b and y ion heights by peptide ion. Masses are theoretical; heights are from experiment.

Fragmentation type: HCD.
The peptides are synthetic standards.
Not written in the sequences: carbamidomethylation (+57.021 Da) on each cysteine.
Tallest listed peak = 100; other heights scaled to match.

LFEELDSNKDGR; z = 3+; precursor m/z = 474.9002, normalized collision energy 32
(175.119 7.0) "y1"; (232.140 100.0) "y2"; (261.160 25.0) "b2"; (295.156 2.0) "y5++"; (338.672 27.0) "y6++"; (347.167 26.0) "y3"
(390.202 2.0) "b3"; (396.186 24.0) "y7++"; (452.728 45.0) "y8++"; (475.262 22.0) "y4"; (517.249 39.0) "y9++"; (519.245 3.0) "b4"
(581.770 69.0) "y10++"; (589.305 18.0) "y5"; (655.305 50.0) "y11++"; (676.337 50.0) "y6"; (791.364 69.0) "y7"; (904.448 36.0) "y8"
(1033.491 19.0) "y9"; (1162.533 3.0) "y10"

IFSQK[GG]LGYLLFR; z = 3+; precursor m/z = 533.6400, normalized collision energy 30
(175.119 9.0) "y1"; (218.139 1.0) "y3++"; (261.160 25.0) "b2"; (274.681 2.0) "y4++"; (322.187 20.0) "y2"; (348.192 3.0) "b3"
(359.698 2.0) "b5++"; (384.724 2.0) "y6++"; (435.271 49.0) "y3"; (476.250 2.0) "b4"; (548.355 44.0) "y4"; (562.335 15.0) "y8++"
(626.364 5.0) "y9++"; (669.880 24.0) "y10++"; (711.419 26.0) "y5"; (718.388 13.0) "b5"; (743.414 20.0) "y11++"; (768.440 100.0) "y6"
(831.472 3.0) "b6"; (881.524 38.0) "y7"; (888.494 4.0) "b7"; (1051.557 4.0) "b8"; (1123.662 12.0) "y8"; (1164.641 2.0) "b9"

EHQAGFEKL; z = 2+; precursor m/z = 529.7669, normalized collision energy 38
(132.102 12.0) "y1"; (260.197 50.0) "y2"; (267.109 100.0) "b2"; (389.239 7.0) "y3"; (395.167 46.0) "b3"; (464.220 4.0) "b8++"
(465.246 6.0) "y8++"; (466.204 7.0) "b4"; (523.226 19.0) "b5"; (593.329 9.0) "y5"; (664.366 12.0) "y6"; (670.294 28.0) "b6"
(792.425 9.0) "y7"; (799.337 9.0) "b7"

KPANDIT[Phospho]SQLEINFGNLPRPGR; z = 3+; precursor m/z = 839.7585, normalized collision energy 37
(175.119 34.0) "y1"; (226.155 44.0) "b2"; (297.192 11.0) "b3"; (329.193 38.0) "y3"; (411.235 10.0) "b4"; (507.286 10.0) "y9++"
(526.262 19.0) "b5"; (564.307 22.0) "y10++"; (582.347 20.0) "y5"; (620.849 41.0) "y11++"; (639.346 18.0) "b6"; (685.370 19.0) "y12++"
(741.912 39.0) "y13++"; (805.942 18.0) "y14++"; (849.458 100.0) "y15++"; (1054.020 15.0) "y18++"; (1127.607 13.0) "y10"

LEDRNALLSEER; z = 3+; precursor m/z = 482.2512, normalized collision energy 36
(175.119 40.0) "y1"; (243.134 5.0) "b2"; (304.162 56.0) "y2"; (314.656 4.0) "b5++"; (350.175 7.0) "b6++"; (433.204 17.0) "y3"
(514.262 7.0) "b4"; (520.236 100.0) "y4"; (544.296 9.0) "y9++"; (601.810 24.0) "y10++"; (628.305 24.0) "b5"; (633.320 100.0) "y5"
(666.331 28.0) "y11++"; (699.342 77.0) "b6"; (746.404 10.0) "y6"; (812.426 39.0) "b7"; (817.441 4.0) "y7"; (925.510 1.0) "b8"
(931.484 5.0) "y8"